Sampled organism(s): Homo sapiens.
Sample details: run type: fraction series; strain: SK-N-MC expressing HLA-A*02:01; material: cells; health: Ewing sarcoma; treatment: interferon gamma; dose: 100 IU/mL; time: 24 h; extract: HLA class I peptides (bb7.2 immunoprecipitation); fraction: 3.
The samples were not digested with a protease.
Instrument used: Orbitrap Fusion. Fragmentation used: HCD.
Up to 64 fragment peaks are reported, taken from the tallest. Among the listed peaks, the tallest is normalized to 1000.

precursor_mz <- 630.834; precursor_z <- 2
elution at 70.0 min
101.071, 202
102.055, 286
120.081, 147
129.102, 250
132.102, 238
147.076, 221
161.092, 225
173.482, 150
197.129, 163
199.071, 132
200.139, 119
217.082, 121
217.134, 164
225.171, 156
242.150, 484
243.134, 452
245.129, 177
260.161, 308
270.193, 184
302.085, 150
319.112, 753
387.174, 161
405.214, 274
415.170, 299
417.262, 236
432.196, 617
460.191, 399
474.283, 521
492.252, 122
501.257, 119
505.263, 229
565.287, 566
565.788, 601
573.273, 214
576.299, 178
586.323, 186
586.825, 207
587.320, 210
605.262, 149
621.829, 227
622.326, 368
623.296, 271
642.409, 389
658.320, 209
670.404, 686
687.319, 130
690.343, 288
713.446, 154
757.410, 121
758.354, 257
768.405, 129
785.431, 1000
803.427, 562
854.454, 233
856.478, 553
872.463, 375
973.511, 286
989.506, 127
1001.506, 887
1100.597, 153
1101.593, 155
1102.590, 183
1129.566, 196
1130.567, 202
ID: RLFGPVDSEQL (very strong)
Molecular formula: C56H89N15O18
Calculated mass: 1259.6510 Da
Intensity explained: 51%
Cleavages seen: 8 of 10
Protein: Cyclin-dependent kinase inhibitor 1 (CDKN1A, P38936)
Protein positions: 20-30
Precursor neutral mass: 1259.653 Da
Stretches of unproven order: R1-L2, P5-V6
Explained peaks:
101.071, 202 (immonium Q)
102.055, 286 (immonium E)
120.081, 147 (immonium F)
129.102, 250 (none)
132.102, 238 (y1)
147.076, 221 (none)
161.092, 225 (none)
173.482, 150 (none)
197.129, 163 (none)
199.071, 132 (none)
200.139, 119 (none)
217.082, 121 (none)
217.134, 164 (none)
225.171, 156 (none)
242.150, 484 (y2-H2O)
243.134, 452 (y2-NH3)
245.129, 177 (none)
260.161, 308 (y2)
270.193, 184 (b2)
302.085, 150 (none)
319.112, 753 (none)
387.174, 161 (none)
405.214, 274 (none)
415.170, 299 (none)
417.262, 236 (b3)
432.196, 617 (none)
460.191, 399 (none)
474.283, 521 (b4)
492.252, 122 (b9-H2O²⁺)
501.257, 119 (b9²⁺)
505.263, 229 (none)
565.287, 566 (b10²⁺)
565.788, 601 (b10²⁺ 13C)
573.273, 214 (none)
576.299, 178 (none)
586.323, 186 (none)
586.825, 207 (none)
587.320, 210 (none)
605.262, 149 (none)
621.829, 227 (parent-H2O²⁺)
622.326, 368 (parent-NH3²⁺)
623.296, 271 (none)
642.409, 389 (a6)
658.320, 209 (none)
670.404, 686 (b6)
687.319, 130 (none)
690.343, 288 (none)
713.446, 154 (none)
757.410, 121 (none)
758.354, 257 (none)
768.405, 129 (b7-NH3)
785.431, 1000 (b7)
803.427, 562 (none)
854.454, 233 (b8-H2O)
856.478, 553 (none)
872.463, 375 (b8)
973.511, 286 (a9)
989.506, 127 (none)
1001.506, 887 (b9)
1100.597, 153 (none)
1101.593, 155 (none)
1102.590, 183 (none)
1129.566, 196 (b10)
1130.567, 202 (b10 13C)